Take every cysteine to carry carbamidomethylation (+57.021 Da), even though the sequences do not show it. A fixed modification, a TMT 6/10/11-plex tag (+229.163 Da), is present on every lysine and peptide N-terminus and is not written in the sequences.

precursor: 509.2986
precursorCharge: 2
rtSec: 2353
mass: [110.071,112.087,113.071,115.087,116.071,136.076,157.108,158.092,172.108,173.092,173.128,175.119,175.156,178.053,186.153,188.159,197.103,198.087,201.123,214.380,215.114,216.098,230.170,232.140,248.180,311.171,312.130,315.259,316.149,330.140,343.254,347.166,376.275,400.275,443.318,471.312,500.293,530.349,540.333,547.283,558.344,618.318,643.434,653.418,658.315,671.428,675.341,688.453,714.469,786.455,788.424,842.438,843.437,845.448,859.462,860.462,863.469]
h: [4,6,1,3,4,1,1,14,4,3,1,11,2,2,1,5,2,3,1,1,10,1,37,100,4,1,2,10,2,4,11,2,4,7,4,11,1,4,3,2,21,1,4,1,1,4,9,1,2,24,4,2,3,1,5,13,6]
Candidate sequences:
1) LGASLDGR - very high, 99%
Mods: only the fixed ones
Elemental formula: C40[13C]4H77N12[15N]O14
Calculated monoisotopic mass: 1016.5817 Da
Precursor error: +0.9 ppm
Share of listed intensity explained: 79%
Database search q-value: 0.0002
Precursor neutral mass: 1016.583 Da
Explained peaks: [(175.119, "y1+"), (232.140, "y2+"), (347.166, "y3+"), (547.283, "y5+"), (618.318, "y6+"), (675.341, "y7+"), (343.254, "b1+"), (400.275, "b2+"), (471.312, "b3+"), (558.344, "b4+"), (671.428, "b5+"), (786.455, "b6+"), (157.108, "y1-H2O+"), (158.092, "y1-NH3+"), (215.114, "y2-NH3+"), (330.140, "y3-NH3+"), (658.315, "y7-NH3+"), (540.333, "b4-H2O+"), (653.418, "b5-H2O+"), (315.259, "a1+"), (443.318, "a3+"), (530.349, "a4+"), (643.434, "a5+"), (500.293, "prec-H2O++"), (173.128, "internal SL-CO"), (198.087, "internal GAS-H2O"), (201.123, "internal SL"), (216.098, "internal GAS"), (316.149, "internal SLD"), (112.087, "R-NH3 immonium"), (230.170, "cleaved tag")]

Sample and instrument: The peptides result from digestion with trypsin.